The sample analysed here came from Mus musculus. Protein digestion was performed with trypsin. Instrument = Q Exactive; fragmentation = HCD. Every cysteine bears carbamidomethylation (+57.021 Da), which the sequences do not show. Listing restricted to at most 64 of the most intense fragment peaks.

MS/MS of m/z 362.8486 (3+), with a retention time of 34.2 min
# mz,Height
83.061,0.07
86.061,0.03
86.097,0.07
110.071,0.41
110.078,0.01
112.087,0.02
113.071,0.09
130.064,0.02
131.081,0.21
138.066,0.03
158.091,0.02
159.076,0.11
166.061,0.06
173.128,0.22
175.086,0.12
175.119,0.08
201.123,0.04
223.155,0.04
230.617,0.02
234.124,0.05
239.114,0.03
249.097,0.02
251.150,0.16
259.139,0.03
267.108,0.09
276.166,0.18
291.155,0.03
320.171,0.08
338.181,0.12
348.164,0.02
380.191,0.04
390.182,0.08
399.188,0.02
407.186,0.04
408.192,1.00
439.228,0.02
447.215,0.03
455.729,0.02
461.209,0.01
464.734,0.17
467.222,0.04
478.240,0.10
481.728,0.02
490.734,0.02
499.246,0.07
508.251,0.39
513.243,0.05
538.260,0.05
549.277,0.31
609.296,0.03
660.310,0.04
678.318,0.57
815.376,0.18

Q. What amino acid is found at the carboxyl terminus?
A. Arginine, R.

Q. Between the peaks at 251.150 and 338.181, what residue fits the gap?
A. With a residue mass of 87.032, serine (S) matches the gap of 87.031.

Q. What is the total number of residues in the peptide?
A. The peptide is 9 residues long.

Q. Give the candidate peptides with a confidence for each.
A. IHSAENPYR
Reliability: almost certain
Alternatives: none close

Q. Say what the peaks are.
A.
86.097,immonium L/I
110.071,immonium H
112.087,immonium R-NH3
158.091,y1-NH3
175.119,y1
223.155,a2
251.150,b2
320.171,b3-H2O
338.181,b3
538.260,b5
549.277,y4
660.310,y5-H2O
678.318,y5

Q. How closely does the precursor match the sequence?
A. The calculated m/z equals 362.8491; accordingly, the error equals -1.3 ppm.